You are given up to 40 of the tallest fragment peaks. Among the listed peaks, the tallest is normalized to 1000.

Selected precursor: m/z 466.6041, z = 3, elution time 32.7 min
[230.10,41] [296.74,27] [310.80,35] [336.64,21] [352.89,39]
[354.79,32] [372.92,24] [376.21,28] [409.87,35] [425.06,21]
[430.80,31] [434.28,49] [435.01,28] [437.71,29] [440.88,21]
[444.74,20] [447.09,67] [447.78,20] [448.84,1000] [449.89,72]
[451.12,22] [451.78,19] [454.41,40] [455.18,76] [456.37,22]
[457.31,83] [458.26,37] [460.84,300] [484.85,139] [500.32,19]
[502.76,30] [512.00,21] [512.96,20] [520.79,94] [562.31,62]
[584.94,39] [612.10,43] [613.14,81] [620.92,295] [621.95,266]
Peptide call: [TMT6plex]-NRHAQGEK[TMT6plex]
P(correct): 95%
Elemental formula: C53[13C]8H102N18[15N]2O17
Mass error: -2.6 ppm
Matched intensity: 12%
Bond coverage: 3 of 7
Source protein: T-complex protein 1 subunit delta (Cct4, Q7TPB1)
Location: 482-489
Organism: Rattus norvegicus
Order taken from the database: N1-R2, H3-Q5, G6-E7
What each peak is: p-H2O+++ = 460.84 | y3 = 562.31 | y1 = 376.21 | b2 = 500.32

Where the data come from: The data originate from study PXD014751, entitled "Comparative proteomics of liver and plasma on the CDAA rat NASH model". The sample under study is from Rattus norvegicus. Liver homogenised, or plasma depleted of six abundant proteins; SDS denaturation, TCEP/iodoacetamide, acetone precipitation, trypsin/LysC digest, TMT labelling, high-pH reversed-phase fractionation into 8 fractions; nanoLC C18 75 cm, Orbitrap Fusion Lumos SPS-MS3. Sample conditions: strain: Han Wistar (RjHan:WI); time: 12 weeks on diet; diet: CDAA and CSAA animals mixed in one TMT plex. Digestion enzyme: trypsin. Fragment spectra were generated by CID and measured on Orbitrap Fusion Lumos. MS2 resolution: low (0.5 m/z tolerance).